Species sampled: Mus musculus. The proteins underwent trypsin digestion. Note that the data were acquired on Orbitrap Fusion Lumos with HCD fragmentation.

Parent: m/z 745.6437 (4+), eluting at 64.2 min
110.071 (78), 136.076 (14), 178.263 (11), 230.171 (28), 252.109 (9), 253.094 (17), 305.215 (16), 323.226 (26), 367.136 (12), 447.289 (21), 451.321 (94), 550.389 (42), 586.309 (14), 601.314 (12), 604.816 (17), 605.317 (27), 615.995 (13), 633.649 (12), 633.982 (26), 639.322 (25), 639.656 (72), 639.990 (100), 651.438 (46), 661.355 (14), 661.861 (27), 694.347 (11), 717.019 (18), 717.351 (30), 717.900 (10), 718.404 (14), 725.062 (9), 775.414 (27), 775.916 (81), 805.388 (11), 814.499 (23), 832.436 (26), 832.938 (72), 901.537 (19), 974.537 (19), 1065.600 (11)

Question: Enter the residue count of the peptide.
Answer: A total of 20 residues.

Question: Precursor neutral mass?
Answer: 2978.546 Da, found by subtracting 1.00728 from the m/z and multiplying the difference by 4.

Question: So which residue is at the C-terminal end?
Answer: The residue is lysine (K).

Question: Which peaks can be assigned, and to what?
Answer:
mz,ion
451.32,y1 +K[TMTpro]
550.39,y2 +V
651.44,y3 +T
814.50,y4 +Y
901.54,y5 +S
605.32,y17^4+
604.82,b8^2+
661.36,b9^2+ +I
717.90,b10^2+ +I
775.41,b11^2+ +D
832.44,b12^2+ +N
639.32,b14^3+ +HD
367.14,internal-DNH
110.07,Imm-H
136.08,Imm-Y
305.22,cleaved tag
718.40,b10^2+ isotope

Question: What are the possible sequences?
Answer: [TMTpro]-GEAVRDFEIIDNHDYSYTVK[TMTpro]
Match probability: 0.99
Alternative assignments: -